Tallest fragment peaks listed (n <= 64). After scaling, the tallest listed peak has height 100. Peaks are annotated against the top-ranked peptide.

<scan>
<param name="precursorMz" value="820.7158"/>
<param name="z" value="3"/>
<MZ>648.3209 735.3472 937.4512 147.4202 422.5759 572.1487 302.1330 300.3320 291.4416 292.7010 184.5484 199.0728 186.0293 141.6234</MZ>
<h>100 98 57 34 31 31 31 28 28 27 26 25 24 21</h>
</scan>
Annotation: 648.3209: y6 | 735.3472: y7 +S | 937.4512: y9 +TT | 302.1330: b3 +SDV
Plausible peptides: {"SDVSEPSLYMTALETTSPSETSK": "uncertain, 60%"}

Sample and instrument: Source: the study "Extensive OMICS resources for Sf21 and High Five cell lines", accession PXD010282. Organisms in this study: Spodoptera frugiperda and Trichoplusia ni. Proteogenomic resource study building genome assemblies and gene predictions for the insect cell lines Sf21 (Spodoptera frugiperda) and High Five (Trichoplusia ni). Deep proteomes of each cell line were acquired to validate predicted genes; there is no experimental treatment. Digestion: trypsin. The peak lists were processed by MaxQuant, which moves fragments of known charge to their 1+ m/z.